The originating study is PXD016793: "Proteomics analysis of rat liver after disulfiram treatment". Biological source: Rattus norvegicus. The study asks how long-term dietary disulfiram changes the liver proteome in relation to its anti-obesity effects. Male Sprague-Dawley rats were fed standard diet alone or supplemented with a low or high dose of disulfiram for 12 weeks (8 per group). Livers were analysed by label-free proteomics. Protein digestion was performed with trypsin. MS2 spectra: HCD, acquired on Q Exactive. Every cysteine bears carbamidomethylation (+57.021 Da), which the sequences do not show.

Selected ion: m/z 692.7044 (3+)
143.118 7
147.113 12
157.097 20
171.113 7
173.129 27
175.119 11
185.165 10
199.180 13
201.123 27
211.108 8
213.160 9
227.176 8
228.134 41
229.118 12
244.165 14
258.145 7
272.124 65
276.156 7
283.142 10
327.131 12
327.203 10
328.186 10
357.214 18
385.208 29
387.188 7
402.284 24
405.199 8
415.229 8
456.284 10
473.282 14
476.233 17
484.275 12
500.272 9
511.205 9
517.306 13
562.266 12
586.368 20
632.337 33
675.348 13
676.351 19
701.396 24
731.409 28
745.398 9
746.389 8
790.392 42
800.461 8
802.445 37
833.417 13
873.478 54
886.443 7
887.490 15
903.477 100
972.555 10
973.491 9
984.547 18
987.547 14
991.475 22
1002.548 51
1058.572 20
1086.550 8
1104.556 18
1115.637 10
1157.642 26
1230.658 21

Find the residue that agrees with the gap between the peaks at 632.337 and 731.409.
The residue mass of valine (V) is 99.068, which matches the gap of 99.072.

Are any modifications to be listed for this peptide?
No reportable modification.

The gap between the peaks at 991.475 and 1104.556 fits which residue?
Here the gap is 113.081, a match for leucine or isoleucine (L/I) with its residue mass of 113.084.

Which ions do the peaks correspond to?
147.113 (y1+), 402.284 (y3+), 517.306 (y4+), 632.337 (y5+), 731.409 (y6+), 802.445 (y7+), 873.478 (y8+), 972.555 (y9+), 991.475 (b8+), 1104.556 (b9+), 327.131 (b3-H2O+), 1086.550 (b9-H2O+), 387.188 (internal KEE), 500.272 (internal LKEE)

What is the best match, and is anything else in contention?
ESQFLKEELVAAVDDVRK (prob. 99%)

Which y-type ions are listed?
y1, y3, y4, y5, y6, y7, y8 and y9.

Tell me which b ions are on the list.
b8 and b9.